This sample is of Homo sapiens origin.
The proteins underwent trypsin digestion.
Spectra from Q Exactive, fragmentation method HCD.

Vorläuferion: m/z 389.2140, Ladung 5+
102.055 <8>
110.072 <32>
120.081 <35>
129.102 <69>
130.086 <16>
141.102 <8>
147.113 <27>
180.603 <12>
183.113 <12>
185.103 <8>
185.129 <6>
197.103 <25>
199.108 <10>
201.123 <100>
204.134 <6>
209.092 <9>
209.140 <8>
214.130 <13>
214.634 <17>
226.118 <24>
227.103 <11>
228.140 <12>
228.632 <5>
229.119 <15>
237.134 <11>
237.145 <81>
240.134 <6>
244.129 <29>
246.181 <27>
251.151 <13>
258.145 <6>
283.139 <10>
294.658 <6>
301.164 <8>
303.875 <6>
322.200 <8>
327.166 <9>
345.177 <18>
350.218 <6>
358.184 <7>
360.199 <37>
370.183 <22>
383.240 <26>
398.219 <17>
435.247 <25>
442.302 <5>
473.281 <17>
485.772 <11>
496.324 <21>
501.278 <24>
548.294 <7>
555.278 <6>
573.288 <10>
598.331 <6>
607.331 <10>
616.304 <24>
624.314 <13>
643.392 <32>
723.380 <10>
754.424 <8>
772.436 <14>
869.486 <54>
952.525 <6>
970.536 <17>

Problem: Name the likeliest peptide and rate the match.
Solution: GRSSLDLDKTPEFLHVK - 0.99

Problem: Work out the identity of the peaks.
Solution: 102.06 is imm. E | 110.07 is imm. H | 120.08 is imm. F | 129.10 is y1-18 | 130.09 is y1-17 | 147.11 is y1 | 183.11 is internal SL-18 | 197.10 is b2-17 | 199.11 is internal TP | 201.12 is internal SL | 209.09 is internal PE-18 | 209.14 is internal HV-28 | 214.13 is b2 | 227.10 is internal PE | 229.12 is internal LD | 237.13 is internal HV | 244.13 is internal DK | 246.18 is y2 | 251.15 is internal LH | 301.16 is b3 | 322.20 is y5(2+) | 327.17 is internal DKT-18 | 345.18 is internal DKT | 350.22 is internal LHV | 370.18 is b4-18 | 383.24 is y3 | 398.22 is internal FLH | 435.25 is y7(2+) | 473.28 is a5 | 485.77 is y8(2+) | 496.32 is y4 | 501.28 is b5 | 598.33 is y10-18(2+) | 607.33 is y10(2+) | 616.30 is b6 | 624.31 is internal PEFLH | 643.39 is y5 | 723.38 is internal PEFLHV | 754.42 is y6-18 | 772.44 is y6 | 869.49 is y7 | 952.53 is y8-18 | 970.54 is y8

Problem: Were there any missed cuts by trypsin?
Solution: Cleavage was missed after R2 and K9, for a total of 2.

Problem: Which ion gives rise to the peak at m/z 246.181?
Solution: The annotation at m/z 246.181 is y2, which stands for the last 2 residues (VK), charge 1+.

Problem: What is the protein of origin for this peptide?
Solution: Nebulette (NEBL, O76041), residues 385 to 401.